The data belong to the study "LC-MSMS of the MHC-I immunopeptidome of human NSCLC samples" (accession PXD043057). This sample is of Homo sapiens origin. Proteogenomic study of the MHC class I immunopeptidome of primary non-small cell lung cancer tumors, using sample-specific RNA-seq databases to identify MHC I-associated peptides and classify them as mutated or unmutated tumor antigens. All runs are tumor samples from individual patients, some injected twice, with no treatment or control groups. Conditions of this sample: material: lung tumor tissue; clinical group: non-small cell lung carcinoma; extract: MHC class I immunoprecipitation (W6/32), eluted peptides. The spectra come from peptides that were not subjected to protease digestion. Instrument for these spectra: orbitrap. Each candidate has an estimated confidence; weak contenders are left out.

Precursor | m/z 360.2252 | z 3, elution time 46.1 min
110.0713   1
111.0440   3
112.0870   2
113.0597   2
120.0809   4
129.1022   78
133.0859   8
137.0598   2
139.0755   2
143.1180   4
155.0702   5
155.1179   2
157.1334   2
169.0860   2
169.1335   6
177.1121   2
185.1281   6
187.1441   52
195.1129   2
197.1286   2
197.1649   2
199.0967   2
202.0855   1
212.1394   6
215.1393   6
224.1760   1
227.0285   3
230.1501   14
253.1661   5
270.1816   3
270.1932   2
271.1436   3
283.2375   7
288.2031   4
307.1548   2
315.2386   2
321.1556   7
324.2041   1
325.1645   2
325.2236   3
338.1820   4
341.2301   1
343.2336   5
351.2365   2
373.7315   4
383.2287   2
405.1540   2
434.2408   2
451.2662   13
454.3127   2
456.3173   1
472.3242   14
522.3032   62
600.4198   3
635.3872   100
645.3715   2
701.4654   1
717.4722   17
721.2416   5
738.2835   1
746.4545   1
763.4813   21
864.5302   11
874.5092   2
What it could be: {"TLTKIALRY": 0.99}
PTMs: none
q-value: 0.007
Precursor neutral mass: 1077.654 Da
Order taken from the database: T1-L2, R8-Y9
Ion assignments: 338.1820 y2; 451.2662 y3; 522.3032 y4; 635.3872 y5; 763.4813 y6; 864.5302 y7; 215.1393 b2; 321.1556 y2-NH3; 434.2408 y3-NH3; 746.4545 y6-NH3; 373.7315 y6-NH3++; 197.1286 b2-H2O; 270.1816 b5-H2O++; 187.1441 a2; 157.1334 IA-CO internal; 185.1281 IA internal; 212.1394 TK-H2O internal; 230.1501 TK internal; 270.1932 LR internal; 325.2236 LTK-H2O internal; 341.2301 ALR internal; 343.2336 LTK internal; 454.3127 IALR internal; 456.3173 LTKI internal; 112.0870 imm R-NH3